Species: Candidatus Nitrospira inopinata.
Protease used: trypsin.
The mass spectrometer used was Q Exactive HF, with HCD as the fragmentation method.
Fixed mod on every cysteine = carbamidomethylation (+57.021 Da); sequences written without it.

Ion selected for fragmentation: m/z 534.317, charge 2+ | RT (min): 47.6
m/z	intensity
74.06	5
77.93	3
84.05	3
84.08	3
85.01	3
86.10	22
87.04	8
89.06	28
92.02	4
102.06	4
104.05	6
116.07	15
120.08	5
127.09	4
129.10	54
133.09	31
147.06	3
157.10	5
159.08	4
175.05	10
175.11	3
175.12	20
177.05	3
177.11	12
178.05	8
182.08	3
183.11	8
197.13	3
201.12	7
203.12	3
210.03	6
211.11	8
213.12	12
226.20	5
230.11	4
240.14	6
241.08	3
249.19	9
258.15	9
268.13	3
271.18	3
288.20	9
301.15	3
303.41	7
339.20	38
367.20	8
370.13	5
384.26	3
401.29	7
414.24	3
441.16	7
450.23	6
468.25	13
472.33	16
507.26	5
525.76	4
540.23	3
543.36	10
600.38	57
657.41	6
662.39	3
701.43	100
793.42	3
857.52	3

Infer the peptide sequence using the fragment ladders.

A neutral mass of 1066.619 Da follows from the precursor at m/z 534.317 with charge 2+.

Here is the y series, read from the C-terminus and starting from water plus a proton (19.018):
y1 175.12: +156.10 = R
y2 288.20: +113.08 = L/I
y3 401.29: +113.09 = L/I
y4 472.33: +71.04 = A
y5 543.36: +71.03 = A
y6 600.38: +57.02 = G
y7 701.43: +101.05 = T
y 857.52: +156.09 = tentatively R, or G + V, order unknown
Spacing between the final y ion and MH+: 210.11 = residues left unassigned

With a proton (1.007) as the starting point, the b ladder from the N-terminus reads:
b 211.11: +210.10 = residues left unassigned
b 268.13: +57.02 = G
b 367.20: +99.07 = V
b 468.25: +101.05 = T

Reading, N- to C-terminus: (210.10 Da)GVTGAALLR (unresolved stretches are given as masses). Read L as L or I.

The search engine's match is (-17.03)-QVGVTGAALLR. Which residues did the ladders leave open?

(-17.03)-QV weighs 210.100, for the gap of 210.10.
Peptide mass: 1066.613 Da (calculated).

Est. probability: 0.99
Explained peaks: 175.12 [y1]; 288.20 [y2]; 401.29 [y3]; 472.33 [y4]; 543.36 [y5]; 600.38 [y6]; 701.43 [y7]; 857.52 [y9]; 211.11 [b2]; 268.13 [b3]; 367.20 [b4]; 468.25 [b5]; 271.18 [y2-NH3]; 384.26 [y3-NH3]; 450.23 [b5-H2O]; 507.26 [b6-H2O]; 84.05 [a1]; 183.11 [a2]; 240.14 [a3]; 339.20 [a4]; 129.10 [internal-VG-CO]; 157.10 [internal-VG]; 159.08 [internal-TG]; 201.12 [internal-VT]; 230.11 [internal-TGA]; 258.15 [internal-GVT]; 301.15 [internal-TGAA]; 74.06 [imm T]; 86.10 [imm L/I]